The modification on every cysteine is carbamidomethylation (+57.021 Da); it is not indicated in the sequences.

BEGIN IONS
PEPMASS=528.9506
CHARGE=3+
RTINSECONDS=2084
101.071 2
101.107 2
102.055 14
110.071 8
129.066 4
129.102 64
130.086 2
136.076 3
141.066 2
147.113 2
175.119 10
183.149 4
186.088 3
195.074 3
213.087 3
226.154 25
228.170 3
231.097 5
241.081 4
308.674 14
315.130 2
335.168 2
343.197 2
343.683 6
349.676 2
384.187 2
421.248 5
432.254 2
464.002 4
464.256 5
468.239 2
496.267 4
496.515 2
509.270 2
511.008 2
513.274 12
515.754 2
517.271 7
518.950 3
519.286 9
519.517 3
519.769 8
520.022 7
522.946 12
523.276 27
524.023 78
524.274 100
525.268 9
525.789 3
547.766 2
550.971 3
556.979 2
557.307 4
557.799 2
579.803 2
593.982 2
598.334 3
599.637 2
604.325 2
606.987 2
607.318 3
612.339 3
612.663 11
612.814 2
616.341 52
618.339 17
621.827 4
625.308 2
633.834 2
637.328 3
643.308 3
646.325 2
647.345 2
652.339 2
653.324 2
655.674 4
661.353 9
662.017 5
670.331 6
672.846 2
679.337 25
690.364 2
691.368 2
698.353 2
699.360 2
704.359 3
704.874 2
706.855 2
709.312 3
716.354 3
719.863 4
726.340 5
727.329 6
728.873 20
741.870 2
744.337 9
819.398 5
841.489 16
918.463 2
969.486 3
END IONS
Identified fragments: y1 at 175.119; y4 at 432.254; y5 at 519.286; y6 at 616.341; y6^2 at 308.674; y8 at 841.489; y8^2 at 421.248; y11^2 at 557.307; y12^2 at 621.827; y13^2 at 679.337; y14^2 at 728.873; b2 at 228.170; b3 at 343.197; b6 at 643.308; y6-H2O at 598.334; y12-H2O^2 at 612.814; y13-H2O^2 at 670.331; y14-H2O^2 at 719.863; b7-H2O at 726.340; b7-NH3 at 727.329; b10-NH3^2 at 525.268; a1 at 101.107; precursor-H2O^3 at 522.946; precursor-NH3^3 at 523.276; immonium E at 102.055
Peptide: KVDENGTPKPSSLGR
Certainty: near certain
Other possibilities: none close
Modifications: none
Molecular formula: C66H113N21O24
Matched intensity: 33%

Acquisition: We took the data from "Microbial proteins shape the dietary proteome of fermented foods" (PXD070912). Sample details: material: tempeh; extract: SDS lysate, S-Trap tryptic peptides. Proteins were proteolysed with trypsin. The measurements used Orbitrap Exploris 480 as the mass spectrometer and HCD for fragmentation.